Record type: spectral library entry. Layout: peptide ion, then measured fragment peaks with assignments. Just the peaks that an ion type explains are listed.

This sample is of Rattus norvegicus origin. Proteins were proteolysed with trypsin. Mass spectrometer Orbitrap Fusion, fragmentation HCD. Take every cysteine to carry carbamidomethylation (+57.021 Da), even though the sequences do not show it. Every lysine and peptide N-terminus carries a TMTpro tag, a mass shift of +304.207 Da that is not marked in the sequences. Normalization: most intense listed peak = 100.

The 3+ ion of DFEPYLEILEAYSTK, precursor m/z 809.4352
120.081	3	imm. F
136.076	11	imm. Y
199.180	6	internal IL-CO
215.139	9	internal LE-CO
227.175	6	internal IL
233.128	10	internal PY-CO
243.134	38	internal LE
261.123	9	internal PY
305.214	8	whole tag
314.171	5	internal LEA
356.218	7	internal LEI
374.207	7	internal PYL
406.197	2	internal YLE
420.241	13	b_1
451.320	43	y_1
503.250	19	internal EPYL
534.357	3	y_2-H2O
539.315	2	a_2
552.367	32	y_2
567.309	9	b_2
621.388	3	y_3-H2O
639.399	47	y_3
668.357	6	a_3
678.342	2	b_3-H2O
696.352	100	b_3
784.450	2	y_4-H2O
793.404	7	b_4
802.462	28	y_4
873.499	14	y_5
928.472	6	a_5
938.457	6	b_5-H2O
956.467	65	b_5
1002.542	8	y_6
1041.554	2	a_6
1069.551	15	b_6
1115.625	3	y_7
1170.600	2	a_7
1198.593	39	b_7
1311.676	6	b_8
How sure: confident